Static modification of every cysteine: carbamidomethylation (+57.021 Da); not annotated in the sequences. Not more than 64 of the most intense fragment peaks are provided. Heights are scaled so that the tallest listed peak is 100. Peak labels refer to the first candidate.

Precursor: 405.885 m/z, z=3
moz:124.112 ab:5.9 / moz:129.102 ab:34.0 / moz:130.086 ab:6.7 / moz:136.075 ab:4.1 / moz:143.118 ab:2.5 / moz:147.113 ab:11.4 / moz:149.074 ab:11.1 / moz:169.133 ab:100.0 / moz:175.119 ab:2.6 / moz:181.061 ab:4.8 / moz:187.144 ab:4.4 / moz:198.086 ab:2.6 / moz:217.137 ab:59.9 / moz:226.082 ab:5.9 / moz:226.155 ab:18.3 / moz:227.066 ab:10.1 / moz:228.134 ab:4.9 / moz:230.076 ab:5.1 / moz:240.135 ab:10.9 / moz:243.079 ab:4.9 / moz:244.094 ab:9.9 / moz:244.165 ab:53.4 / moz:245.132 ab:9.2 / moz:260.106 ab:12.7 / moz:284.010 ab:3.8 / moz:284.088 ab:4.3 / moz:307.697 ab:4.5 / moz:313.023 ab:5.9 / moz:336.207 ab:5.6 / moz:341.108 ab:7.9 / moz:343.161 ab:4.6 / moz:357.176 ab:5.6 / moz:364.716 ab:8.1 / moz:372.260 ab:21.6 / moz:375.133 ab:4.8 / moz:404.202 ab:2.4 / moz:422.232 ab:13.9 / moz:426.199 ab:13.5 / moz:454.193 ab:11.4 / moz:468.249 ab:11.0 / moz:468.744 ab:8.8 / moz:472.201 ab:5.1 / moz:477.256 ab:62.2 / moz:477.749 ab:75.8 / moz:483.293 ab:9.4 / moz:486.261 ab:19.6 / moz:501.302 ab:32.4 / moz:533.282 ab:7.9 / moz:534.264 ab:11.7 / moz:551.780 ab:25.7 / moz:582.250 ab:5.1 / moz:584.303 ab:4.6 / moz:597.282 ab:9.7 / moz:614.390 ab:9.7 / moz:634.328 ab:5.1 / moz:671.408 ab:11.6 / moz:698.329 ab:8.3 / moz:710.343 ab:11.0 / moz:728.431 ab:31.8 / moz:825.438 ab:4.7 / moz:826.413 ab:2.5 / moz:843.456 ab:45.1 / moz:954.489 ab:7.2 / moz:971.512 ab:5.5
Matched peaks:
147.113,y1 +K
244.165,y2 +P
372.260,y3 +K
501.302,y4 +E
614.390,y5 +L
307.697,y5²⁺
671.408,y6 +G
336.207,y6²⁺
728.431,y7 +G
364.716,y7²⁺
843.456,y8 +D
422.232,y8²⁺
971.512,y9 +Q
486.261,y9²⁺
551.780,y10²⁺ +M
245.132,b2 +LM
129.102,y1-H2O
130.086,y1-NH3
226.155,y2-H2O
483.293,y4-H2O
825.438,y8-H2O
477.256,y9-H2O²⁺
477.749,y9-NH3²⁺
217.137,a2
228.134,int(GGL)
230.076,int(DGG)
244.094,int(QD)
260.106,int(MQ)
343.161,int(DGGL)
357.176,int(GGLE)
375.133,int(MQD)
Best match: LMQDGGLEKPK
Reliability: 0.99
Monoisotopic mass: 1214.6329 Da; Measured neutral mass: 1214.633 Da

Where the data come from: Species sampled: Homo sapiens. Fragmentation | HCD.